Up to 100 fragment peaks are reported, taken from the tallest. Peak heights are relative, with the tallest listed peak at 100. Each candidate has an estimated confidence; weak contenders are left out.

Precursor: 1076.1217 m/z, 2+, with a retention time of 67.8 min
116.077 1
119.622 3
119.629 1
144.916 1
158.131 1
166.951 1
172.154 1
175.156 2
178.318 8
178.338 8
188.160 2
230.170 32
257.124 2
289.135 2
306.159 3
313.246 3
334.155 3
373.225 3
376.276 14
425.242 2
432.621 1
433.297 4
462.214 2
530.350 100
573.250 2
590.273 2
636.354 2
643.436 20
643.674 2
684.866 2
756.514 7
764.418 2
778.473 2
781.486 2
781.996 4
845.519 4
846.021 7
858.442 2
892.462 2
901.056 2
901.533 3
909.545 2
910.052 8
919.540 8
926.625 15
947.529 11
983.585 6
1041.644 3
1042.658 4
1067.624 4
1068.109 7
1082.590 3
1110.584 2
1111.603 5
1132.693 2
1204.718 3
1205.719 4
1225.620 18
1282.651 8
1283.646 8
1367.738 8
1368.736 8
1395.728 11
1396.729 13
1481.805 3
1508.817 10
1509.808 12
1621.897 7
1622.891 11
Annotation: y(1) +K(+229.16) 376.28; y(2) +G 433.30; y(3) +P 530.35; y(4) +L 643.44; y(5) +I 756.51; y(7) +GI 926.63; y(8) +D 1041.64; y(9) +Y 1204.72; y(10)++ +K(+229.16) 781.49; y(11)++ +Q 845.52; y(12)++ +Q 909.55; b(2) +WF 334.16; b(3) +Q 462.21; b(4) +Q 590.27; b(5) +K(+229.16) 947.53; b(6) +Y 1110.58; b(7) +D 1225.62; b(8) +G 1282.65; b(9) +I 1395.73; b(10) +I 1508.82; b(11) +L 1621.90; b(4)-NH3 573.25; a(2) 306.16; a(5) 919.54; a(9) 1367.74; int QQ 257.12; int K(+229.16)YD 636.35; int QK(+229.16)YD 764.42; cleaved tag 230.17; y(11)++ iso1 846.02; y(9) iso1 1205.72; b(8) iso1 1283.65; a(9) iso1 1368.74; b(9) iso1 1396.73; b(10) iso1 1509.81; b(11) iso1 1622.89
Interpretation: WFQQK(+229.16)YDGIILPGK(+229.16) (0.99)
Mods: a TMT 6/10/11-plex tag on K5 and a TMT 6/10/11-plex tag on K14
Precursor error: -0.3 ppm
Matched intensity: 79%
From protein: Large ribosomal subunit protein uL5 (RPL11, P62913)
Taxon: Homo sapiens
Residues whose order the peaks leave open: W1-F2

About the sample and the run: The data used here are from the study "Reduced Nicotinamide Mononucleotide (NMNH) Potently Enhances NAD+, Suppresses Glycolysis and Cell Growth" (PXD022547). Sample organism: Homo sapiens. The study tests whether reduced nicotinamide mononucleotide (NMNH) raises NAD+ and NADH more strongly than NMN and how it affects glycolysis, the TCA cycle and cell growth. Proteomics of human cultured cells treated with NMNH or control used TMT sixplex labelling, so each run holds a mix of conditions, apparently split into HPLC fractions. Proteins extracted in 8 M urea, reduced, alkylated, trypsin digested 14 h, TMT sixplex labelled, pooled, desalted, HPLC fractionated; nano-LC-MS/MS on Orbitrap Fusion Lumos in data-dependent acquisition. The sample: material: cultured cells. The proteins underwent trypsin digestion. Run on Orbitrap Fusion Lumos, fragmented with HCD.